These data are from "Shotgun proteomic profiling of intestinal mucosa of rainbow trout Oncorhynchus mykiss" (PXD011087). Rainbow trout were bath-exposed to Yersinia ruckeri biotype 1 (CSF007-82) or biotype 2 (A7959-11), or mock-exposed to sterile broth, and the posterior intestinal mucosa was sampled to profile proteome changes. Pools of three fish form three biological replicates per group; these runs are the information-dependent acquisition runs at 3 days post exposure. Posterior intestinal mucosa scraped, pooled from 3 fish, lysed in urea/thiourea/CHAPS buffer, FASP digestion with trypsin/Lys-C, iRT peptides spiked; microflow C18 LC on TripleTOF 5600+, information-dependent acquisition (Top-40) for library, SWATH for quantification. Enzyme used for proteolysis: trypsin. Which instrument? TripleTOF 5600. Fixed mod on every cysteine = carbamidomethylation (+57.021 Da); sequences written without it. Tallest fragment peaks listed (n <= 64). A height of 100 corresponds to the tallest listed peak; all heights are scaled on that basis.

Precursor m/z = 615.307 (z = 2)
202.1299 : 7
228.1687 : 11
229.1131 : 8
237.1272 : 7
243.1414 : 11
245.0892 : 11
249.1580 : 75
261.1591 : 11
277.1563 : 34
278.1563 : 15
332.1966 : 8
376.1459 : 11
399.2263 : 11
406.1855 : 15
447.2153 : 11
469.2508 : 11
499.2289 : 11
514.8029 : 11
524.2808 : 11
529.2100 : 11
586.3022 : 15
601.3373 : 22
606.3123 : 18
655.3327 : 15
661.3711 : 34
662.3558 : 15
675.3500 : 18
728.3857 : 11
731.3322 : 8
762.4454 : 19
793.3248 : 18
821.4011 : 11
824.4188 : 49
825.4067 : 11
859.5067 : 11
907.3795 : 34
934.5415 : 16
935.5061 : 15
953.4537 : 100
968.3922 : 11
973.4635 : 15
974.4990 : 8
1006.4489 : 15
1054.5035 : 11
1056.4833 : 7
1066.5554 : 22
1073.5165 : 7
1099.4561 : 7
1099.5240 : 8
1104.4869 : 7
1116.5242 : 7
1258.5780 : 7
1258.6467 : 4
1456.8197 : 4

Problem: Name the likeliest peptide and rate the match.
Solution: YLEYTLDANK
Match probability: 99%

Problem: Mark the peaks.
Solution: a2 249.1580 | y2 261.1591 | b2 277.1563 | y3 332.1966 | y4 447.2153 | prec-H2O^2+ 606.3123 | y7 824.4188 | y8 953.4537 | y9 1066.5554

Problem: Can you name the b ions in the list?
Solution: b2.